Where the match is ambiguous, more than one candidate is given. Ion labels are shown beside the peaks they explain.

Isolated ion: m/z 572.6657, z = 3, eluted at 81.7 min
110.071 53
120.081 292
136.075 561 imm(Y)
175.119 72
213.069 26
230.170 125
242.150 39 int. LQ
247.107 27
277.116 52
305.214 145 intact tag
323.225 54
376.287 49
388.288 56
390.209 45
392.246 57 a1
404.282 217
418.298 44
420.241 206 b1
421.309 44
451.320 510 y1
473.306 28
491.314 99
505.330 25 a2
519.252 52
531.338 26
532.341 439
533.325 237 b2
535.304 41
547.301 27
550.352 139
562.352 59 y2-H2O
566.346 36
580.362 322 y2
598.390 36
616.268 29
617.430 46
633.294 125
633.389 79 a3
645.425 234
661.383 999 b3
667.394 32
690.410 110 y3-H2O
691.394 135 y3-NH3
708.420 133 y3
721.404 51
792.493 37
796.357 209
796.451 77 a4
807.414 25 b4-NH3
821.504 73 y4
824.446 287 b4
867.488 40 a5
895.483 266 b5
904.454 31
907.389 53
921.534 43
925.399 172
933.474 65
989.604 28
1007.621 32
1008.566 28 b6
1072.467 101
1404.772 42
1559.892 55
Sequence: (tmtpro)-DLQYALQEK(tmtpro) - 0.99
Mods: a TMTpro tag on the N-terminus and a TMTpro tag on K9 | Molecular formula: C65[13C]14H128N14[15N]4O23 | Bond coverage: 8 of 8 | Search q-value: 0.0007 | From protein: Isoform Beta of cGMP-dependent protein kinase 1 (Prkg1, P0C605-2) | Location: 6-14 | Protein's organism: Mus musculus

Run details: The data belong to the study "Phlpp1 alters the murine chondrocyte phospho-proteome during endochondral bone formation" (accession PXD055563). Species of origin: Mus musculus. Sample conditions: material: chondrocytes; extract: total protein (unenriched); fraction: 04. The enzyme used for digestion was trypsin. Note that the instrument was Orbitrap Fusion Lumos.